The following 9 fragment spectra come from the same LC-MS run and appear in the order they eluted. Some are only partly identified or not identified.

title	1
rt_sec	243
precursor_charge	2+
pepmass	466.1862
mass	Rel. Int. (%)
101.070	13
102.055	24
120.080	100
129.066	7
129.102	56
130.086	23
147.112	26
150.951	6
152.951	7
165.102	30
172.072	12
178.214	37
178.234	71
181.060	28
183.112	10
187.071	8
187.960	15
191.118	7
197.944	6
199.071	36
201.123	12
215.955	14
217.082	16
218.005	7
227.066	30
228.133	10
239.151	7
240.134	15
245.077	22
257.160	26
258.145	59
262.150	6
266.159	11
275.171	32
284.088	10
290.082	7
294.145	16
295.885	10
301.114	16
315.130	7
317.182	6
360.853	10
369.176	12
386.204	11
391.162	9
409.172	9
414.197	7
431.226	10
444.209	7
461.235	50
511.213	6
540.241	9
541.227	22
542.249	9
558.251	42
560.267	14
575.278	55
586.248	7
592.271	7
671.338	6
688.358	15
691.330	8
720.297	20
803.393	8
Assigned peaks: -
Rank 1: no peptide assigned

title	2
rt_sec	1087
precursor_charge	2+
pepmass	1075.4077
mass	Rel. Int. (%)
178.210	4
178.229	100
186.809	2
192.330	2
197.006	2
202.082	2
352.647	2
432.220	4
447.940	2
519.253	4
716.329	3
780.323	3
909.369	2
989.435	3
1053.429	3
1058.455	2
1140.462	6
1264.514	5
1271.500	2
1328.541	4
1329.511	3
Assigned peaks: {"1140.462": "y14", "1328.541": "y16", "432.220": "y6", "519.253": "y7", "989.435": "y13-CH4SO", "780.323": "y10", "716.329": "y10-CH4SO", "1053.429": "y13", "1271.500": "y15", "909.369": "y11", "202.082": "b3"}
Rank 1: SGGMSGSEEGMSGSEGGM(+15.99)SGGGGGK [90%]

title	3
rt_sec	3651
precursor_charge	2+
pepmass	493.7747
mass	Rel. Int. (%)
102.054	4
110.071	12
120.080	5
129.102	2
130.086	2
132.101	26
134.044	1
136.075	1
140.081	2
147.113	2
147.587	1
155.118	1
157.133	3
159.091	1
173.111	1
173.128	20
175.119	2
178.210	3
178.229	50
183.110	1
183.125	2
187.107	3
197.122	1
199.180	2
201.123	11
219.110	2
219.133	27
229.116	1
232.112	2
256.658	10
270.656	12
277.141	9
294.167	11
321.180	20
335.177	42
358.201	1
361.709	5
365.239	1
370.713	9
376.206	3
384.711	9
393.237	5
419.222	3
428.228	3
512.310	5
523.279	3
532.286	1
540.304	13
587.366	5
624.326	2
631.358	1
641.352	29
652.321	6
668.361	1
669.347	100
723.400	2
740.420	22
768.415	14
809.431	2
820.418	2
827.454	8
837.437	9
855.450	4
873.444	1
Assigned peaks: {"669.347": "b5", "335.177": "b5^2", "641.352": "a5", "219.133": "y2", "132.101": "y1", "740.420": "a6", "768.415": "b6", "540.304": "b4", "270.656": "b4^2", "110.071": "imm H", "294.167": "b2", "201.123": "y2-H2O", "837.437": "b7-H2O", "384.711": "b6^2", "277.141": "b2-NH3", "827.454": "a7", "652.321": "b5-NH3", "512.310": "a4", "120.080": "imm F", "393.237": "b3", "855.450": "b7", "102.054": "imm E", "187.107": "internal-VS", "428.228": "b7^2", "523.279": "b4-NH3", "376.206": "b3-NH3", "419.222": "b7-H2O^2", "365.239": "a3", "532.286": "internal-RVFE", "229.116": "internal-EV"}
Rank 1: HRVFEVSL [99%]

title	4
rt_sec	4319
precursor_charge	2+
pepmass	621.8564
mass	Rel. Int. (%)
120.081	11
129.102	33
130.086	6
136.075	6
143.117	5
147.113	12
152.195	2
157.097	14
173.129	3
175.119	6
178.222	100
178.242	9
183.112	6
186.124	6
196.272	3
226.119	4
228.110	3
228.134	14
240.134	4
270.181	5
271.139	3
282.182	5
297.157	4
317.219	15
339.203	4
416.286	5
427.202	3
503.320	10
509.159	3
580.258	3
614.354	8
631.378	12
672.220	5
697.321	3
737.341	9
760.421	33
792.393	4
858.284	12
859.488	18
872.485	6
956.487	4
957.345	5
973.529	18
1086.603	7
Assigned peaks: {"129.102": "a2", "760.421": "y7", "859.488": "y8", "973.529": "y9", "317.219": "y3", "228.134": "internal-LN", "157.097": "b2", "147.113": "y1", "631.378": "y6", "503.320": "y5", "614.354": "y6-NH3", "1086.603": "y10", "130.086": "y1-NH3", "416.286": "y4", "270.181": "b3"}
Rank 1: GVLNVEQSVGIK [99%]

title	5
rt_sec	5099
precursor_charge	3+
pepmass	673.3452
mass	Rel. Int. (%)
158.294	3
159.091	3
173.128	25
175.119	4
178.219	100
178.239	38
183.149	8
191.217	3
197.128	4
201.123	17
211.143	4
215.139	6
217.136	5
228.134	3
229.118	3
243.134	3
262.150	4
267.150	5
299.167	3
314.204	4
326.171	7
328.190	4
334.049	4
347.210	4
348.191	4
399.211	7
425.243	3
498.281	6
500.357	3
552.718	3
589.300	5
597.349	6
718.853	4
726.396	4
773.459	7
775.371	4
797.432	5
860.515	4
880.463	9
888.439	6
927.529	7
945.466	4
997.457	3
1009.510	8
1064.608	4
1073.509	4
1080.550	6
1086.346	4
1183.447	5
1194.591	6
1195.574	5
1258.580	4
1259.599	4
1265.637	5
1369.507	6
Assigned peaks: {"173.128": "a2", "201.123": "b2", "880.463": "y8-CH4SO", "1009.510": "y9-CH4SO", "399.211": "y3", "1194.591": "y11-CH4SO", "1080.550": "y10-CH4SO", "498.281": "y4", "597.349": "y5", "797.432": "y7", "726.396": "y6", "1258.580": "y11", "175.119": "y1", "1073.509": "y9", "328.190": "internal-EVV", "262.150": "y2", "314.204": "b3", "228.134": "internal-GGL"}
Rank 1: TVIFGGLANAEM(+15.99)AEVVHSR via the M+1 peak [99%]

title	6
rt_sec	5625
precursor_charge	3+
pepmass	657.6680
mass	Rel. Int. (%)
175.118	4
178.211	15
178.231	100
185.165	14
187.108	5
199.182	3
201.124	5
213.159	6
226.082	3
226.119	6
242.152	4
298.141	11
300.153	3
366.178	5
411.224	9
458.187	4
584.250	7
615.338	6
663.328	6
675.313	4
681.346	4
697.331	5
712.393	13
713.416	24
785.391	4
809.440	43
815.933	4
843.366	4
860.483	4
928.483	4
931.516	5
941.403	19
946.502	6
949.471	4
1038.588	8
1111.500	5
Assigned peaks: {"713.416": "y7", "941.403": "b8", "298.141": "internal-PAE", "411.224": "internal-PAEI", "584.250": "b5", "366.178": "b3", "697.331": "b6", "187.108": "y2-NH3", "1111.500": "b10", "931.516": "y9", "860.483": "y8"}
Rank 1: VHEAM(+15.99)LEDVAFPAEIVGK [90%]

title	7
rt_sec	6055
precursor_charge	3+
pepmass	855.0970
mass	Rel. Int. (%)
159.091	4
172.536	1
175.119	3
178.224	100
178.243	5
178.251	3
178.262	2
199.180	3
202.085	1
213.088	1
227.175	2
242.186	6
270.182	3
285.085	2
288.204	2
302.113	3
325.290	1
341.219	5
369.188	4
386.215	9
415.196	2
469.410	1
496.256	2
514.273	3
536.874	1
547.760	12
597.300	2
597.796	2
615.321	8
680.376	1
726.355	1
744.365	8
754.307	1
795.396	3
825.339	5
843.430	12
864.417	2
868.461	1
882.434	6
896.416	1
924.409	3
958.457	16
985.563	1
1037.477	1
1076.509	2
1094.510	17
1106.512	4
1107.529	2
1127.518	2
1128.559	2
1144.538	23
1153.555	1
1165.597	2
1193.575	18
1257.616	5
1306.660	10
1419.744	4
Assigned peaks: {"1144.538": "y9", "1193.575": "b11", "1094.510": "b10", "958.457": "y8", "547.760": "b10^2", "843.430": "y7", "1306.660": "b12", "386.215": "y3", "615.321": "y5", "744.365": "y6", "882.434": "b8", "242.186": "a2", "341.219": "b3", "1257.616": "y10", "159.091": "imm W", "1419.744": "b13", "369.188": "y3-NH3", "795.396": "b7", "302.113": "internal-WD", "514.273": "y4", "175.119": "y1", "199.180": "internal-LI-CO", "270.182": "b2", "864.417": "b8-H2O", "1127.518": "y9-NH3", "227.175": "internal-LI", "1076.509": "b10-H2O", "597.796": "b11^2 iso1", "597.300": "b11^2", "415.196": "internal-IWD", "680.376": "b6", "726.355": "y6-H2O", "213.088": "internal-PD"}
Rank 1: (+57.02)-IVATHTDSPDVLIWDVETQPNR [70%]

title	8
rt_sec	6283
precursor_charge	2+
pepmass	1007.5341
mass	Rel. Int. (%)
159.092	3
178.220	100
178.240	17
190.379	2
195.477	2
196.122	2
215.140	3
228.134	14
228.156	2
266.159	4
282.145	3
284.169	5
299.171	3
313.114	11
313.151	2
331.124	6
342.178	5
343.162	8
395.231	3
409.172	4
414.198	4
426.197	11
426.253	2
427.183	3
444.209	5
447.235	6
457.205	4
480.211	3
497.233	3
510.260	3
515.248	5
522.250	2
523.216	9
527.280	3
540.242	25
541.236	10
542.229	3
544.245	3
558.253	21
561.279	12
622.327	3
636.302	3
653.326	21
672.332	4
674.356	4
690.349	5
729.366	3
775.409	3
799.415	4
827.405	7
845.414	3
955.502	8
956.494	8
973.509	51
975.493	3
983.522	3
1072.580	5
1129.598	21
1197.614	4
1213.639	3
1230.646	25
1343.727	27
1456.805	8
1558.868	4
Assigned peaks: {"973.509": "y8", "1343.727": "y12", "1230.646": "y11", "540.242": "b5-H2O", "558.253": "b5", "1129.598": "y10", "653.326": "b6-H2O", "228.134": "b2", "561.279": "y4", "313.114": "internal-NDT-H2O", "955.502": "y8-H2O", "956.494": "y8-NH3", "1456.805": "y13", "343.162": "internal-LND", "331.124": "internal-NDT", "447.235": "y3", "1072.580": "y9", "284.169": "y2", "690.349": "internal-PTTINY", "342.178": "b3", "444.209": "internal-LNDT", "674.356": "y5", "266.159": "y2-H2O", "457.205": "b4", "775.409": "y6", "527.280": "internal-PTTIN", "215.140": "internal-TI", "544.245": "y4-NH3"}
Rank 1: (+43.01)-ALNDTIITGVPTTINYHK [90%]

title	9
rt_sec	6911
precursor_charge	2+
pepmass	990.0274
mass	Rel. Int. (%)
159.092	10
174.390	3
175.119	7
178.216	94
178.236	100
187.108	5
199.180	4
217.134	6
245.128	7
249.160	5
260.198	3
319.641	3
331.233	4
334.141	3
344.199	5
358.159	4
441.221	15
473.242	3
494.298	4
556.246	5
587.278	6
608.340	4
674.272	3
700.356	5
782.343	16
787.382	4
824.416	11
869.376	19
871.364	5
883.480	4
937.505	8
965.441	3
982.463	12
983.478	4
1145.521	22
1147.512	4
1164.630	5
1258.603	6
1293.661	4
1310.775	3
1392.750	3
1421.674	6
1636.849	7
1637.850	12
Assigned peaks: {"1637.850": "y14 iso1", "824.416": "y7", "937.505": "y8", "1636.849": "y14", "187.108": "a2", "1164.630": "y10", "1293.661": "y11", "331.233": "y3", "608.340": "y5", "494.298": "y4", "1392.750": "y12", "260.198": "y2"}
Rank 1: DVKPFVENLISENYALK [90%]

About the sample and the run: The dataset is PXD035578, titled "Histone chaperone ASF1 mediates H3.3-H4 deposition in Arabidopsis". Species of origin: Arabidopsis thaliana. The sample: strain: Col-0; method: IP-MS, 140 min gradient, Orbitrap. The sample was digested using trypsin. The experiment used HCD for fragmentation.